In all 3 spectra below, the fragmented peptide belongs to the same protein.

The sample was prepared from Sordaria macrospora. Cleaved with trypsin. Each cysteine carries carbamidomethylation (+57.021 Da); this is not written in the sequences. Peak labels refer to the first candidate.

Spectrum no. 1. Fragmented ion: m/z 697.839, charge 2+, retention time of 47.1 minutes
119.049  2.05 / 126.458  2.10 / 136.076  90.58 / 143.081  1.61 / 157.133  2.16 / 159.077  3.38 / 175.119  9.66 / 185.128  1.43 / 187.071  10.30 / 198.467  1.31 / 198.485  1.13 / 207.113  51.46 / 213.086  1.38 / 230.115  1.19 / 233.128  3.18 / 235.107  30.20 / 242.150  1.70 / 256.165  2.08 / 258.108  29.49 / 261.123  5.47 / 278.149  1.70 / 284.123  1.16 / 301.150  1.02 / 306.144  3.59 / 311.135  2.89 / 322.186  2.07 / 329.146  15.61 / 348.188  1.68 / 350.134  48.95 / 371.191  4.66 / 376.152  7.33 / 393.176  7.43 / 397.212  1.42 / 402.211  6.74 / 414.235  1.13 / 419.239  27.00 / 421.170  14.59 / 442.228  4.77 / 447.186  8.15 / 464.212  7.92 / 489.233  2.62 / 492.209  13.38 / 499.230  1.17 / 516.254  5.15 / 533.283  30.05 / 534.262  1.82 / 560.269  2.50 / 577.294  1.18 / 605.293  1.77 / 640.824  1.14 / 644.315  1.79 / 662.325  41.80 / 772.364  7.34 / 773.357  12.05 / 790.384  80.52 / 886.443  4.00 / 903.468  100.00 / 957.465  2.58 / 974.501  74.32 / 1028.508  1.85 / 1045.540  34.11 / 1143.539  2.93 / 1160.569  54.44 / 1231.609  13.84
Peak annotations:
  175.119 y1
  322.186 y2
  419.239 y3
  533.283 y4
  662.325 y5
  790.384 y6
  903.468 y7
  974.501 y8
  1045.540 y9
  1160.569 y10
  1231.609 y11
  235.107 b2
  350.134 b3
  421.170 b4
  492.209 b5
  605.293 b6
  402.211 y3-NH3
  516.254 y4-NH3
  644.315 y5-H2O
  773.357 y6-NH3
  886.443 y7-NH3
  1028.508 y9-NH3
  1143.539 y10-NH3
  207.113 a2
  393.176 a4
  464.212 a5
  577.294 a6
  143.081 internal AA
  157.133 internal AL-CO
  159.077 internal AD-CO
  185.128 internal AL
  187.071 internal AD
  230.115 internal QE-CO
  242.150 internal LQ
  256.165 internal AAL
  258.108 internal QE
  329.146 internal ADAA
  371.191 internal LQE
  442.228 internal ALQE
  136.076 imm Y
Proposed sequence: YADAALQENPFR
Certainty: confident, 99%

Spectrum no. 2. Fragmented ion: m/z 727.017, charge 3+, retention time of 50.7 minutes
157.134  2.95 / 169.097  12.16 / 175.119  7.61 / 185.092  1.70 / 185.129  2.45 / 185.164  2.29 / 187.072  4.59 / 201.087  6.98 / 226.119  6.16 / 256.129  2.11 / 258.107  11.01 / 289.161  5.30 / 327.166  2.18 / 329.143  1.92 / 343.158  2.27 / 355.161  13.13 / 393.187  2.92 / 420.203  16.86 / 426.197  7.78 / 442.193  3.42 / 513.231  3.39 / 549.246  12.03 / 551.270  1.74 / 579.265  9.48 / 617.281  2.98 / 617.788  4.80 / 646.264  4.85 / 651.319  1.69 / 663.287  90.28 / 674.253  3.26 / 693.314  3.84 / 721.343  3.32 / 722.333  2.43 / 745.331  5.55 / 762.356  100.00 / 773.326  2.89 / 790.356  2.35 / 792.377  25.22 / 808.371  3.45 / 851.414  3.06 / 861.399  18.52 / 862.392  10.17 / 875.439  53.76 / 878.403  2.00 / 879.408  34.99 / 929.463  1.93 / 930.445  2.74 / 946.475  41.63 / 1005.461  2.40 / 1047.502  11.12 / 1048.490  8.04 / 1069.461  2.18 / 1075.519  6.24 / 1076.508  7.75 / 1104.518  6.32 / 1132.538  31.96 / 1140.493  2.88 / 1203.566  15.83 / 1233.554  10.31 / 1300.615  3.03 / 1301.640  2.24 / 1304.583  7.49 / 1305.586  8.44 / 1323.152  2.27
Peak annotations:
  175.119 y1
  289.161 y2
  420.203 y3
  549.246 y4
  663.287 y5
  762.356 y6
  875.439 y7
  946.475 y8
  1075.519 y9
  1132.538 y10
  1203.566 y11
  1300.615 y12
  169.097 b2
  256.129 b3
  393.187 b4
  579.265 b5
  693.314 b7
  792.377 b8
  879.408 b9
  1047.502 b11
  1104.518 b12
  1233.554 b13
  617.281 b13^2
  1304.583 b14
  646.264 y5-NH3
  745.331 y6-NH3
  929.463 y8-NH3
  861.399 b9-H2O
  551.270 a5
  851.414 a9
  721.343 precursor-NH3^3
  157.134 internal AL-CO
  185.092 internal PS
  185.129 internal AL
  187.072 internal GE
  201.087 internal EA
  226.119 internal PAG
  258.107 internal AGE
  329.143 internal AGEA
  343.158 internal VNE
  355.161 internal PAGE
  426.197 internal PAGEA
  1305.586 b14+i
Proposed sequence: APSHWGGVSPAGEALVNEMNR
Certainty: confident, 99%

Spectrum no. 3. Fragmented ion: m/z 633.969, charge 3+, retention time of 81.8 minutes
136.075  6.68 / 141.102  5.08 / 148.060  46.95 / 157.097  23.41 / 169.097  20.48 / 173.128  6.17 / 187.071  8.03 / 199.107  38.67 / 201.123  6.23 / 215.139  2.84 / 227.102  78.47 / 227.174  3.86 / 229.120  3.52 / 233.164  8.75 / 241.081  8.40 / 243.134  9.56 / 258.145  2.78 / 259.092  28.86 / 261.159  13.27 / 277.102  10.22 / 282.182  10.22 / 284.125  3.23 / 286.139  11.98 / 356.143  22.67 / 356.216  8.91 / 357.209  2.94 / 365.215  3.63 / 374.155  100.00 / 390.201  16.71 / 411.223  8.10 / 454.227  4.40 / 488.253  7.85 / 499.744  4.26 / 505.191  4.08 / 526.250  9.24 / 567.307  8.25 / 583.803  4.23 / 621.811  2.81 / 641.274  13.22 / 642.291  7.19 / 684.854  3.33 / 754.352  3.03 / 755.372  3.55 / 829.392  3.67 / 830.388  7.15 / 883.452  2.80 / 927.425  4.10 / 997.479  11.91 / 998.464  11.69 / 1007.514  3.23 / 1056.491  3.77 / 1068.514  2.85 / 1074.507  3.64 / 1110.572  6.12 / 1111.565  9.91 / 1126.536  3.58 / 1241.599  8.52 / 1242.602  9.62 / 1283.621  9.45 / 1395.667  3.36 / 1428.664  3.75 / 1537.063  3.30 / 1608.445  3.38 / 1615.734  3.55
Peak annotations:
  148.060 y1
  277.102 y2
  374.155 y3
  505.191 y4
  157.097 b2
  286.139 b3
  454.227 b5
  567.307 b6
  259.092 y2-H2O
  356.143 y3-H2O
  1428.664 y12-H2O
  258.145 a3
  282.182 internal PAL
  284.125 internal GEP
  357.209 internal DLK
  411.223 internal EPAL
  488.253 internal KDLM
  526.250 internal PALED
  641.274 internal PALEDD
Proposed sequence: VGEPALEDDLKDLMPEE
Certainty: confident, 99%

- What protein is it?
  Dipeptidase (SMACR_06589, A0A8S8ZTT7).

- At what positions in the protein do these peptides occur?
  YADAALQENPFR (272-283), APSHWGGVSPAGEALVNEMNR (285-305), VGEPALEDDLKDLMPEE (484-500).

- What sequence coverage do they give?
  10% of the sequence (50 out of 500 residues).